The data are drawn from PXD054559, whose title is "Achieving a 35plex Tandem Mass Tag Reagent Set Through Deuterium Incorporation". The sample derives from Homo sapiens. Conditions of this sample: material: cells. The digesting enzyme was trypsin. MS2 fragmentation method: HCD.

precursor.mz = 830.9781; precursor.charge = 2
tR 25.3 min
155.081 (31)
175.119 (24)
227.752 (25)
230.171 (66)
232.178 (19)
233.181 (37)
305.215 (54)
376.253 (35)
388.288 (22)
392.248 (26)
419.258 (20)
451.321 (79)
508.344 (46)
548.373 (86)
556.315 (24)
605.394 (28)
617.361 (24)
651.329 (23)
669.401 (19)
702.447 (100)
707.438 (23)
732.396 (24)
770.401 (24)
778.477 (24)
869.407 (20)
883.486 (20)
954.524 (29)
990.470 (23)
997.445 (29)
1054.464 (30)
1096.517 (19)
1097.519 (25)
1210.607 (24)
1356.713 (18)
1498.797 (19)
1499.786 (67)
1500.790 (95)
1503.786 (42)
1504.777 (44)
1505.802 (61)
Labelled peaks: 305.215 = whole tag; 376.253 = b1; 451.321 = y1; 508.344 = y2; 707.438 = y4; 770.401 = b5; 778.477 = y5; 883.486 = b6; 954.524 = b7
Potential peptides:
- [TMTpro]-AYGSSLAAQGK[TMTpro], probability 0.99
Modifications: a TMTpro tag on the N-terminus and a TMTpro tag on K11 | Calculated monoisotopic mass: 1659.9441 Da | Precursor mass error: -1.5 ppm | Backbone bonds with an ion: 6 of 10 | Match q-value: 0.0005 | Protein match: Protein YIF1B (YIF1B, Q5BJH7) | Protein positions: 83-93 | Taxon: Homo sapiens | Neutral mass: 1659.942 Da | Cleavage: one end was not made by the enzyme | Order taken from the database: Y2-S5, A8-Q9